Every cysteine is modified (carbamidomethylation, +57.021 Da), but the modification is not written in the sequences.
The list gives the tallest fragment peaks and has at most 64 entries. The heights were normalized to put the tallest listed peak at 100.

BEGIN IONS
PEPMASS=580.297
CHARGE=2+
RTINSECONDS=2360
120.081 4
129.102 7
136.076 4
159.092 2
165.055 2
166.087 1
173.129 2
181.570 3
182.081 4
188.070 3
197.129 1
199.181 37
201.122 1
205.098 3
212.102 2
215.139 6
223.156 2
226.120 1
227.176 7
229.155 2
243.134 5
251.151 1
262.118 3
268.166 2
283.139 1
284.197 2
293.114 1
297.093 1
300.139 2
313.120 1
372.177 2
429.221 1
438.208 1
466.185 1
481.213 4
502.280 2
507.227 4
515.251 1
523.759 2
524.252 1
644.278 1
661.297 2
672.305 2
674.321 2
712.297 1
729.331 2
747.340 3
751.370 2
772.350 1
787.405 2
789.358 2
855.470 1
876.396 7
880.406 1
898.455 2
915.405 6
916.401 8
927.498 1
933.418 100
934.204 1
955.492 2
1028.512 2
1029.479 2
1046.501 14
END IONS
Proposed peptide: IIGSQRENGW
Match probability: 0.99
Modifications: none | Formula: C50H78N16O16 | Calculated mass: 1158.5782 Da | Matched intensity: 63% | Bond coverage: 6 of 9 | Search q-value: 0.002 | Species: Homo sapiens | Termini: one end was not made by the enzyme
What each peak is: 159.092 immonium W; 199.181 a2; 205.098 y1; 227.176 b2; 262.118 y2; 284.197 b3; 429.221 int(GSQR); 523.759 y9^2; 644.278 y5-NH3; 789.358 y6; 876.396 y7; 915.405 y8-H2O; 927.498 a9; 933.418 y8; 955.492 b9; 1029.479 y9-NH3; 1046.501 y9

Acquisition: Sample source (organism): Homo sapiens. Digestion: chymotrypsin. Fragmentation was carried out by HCD, with Orbitrap Eclipse as the instrument.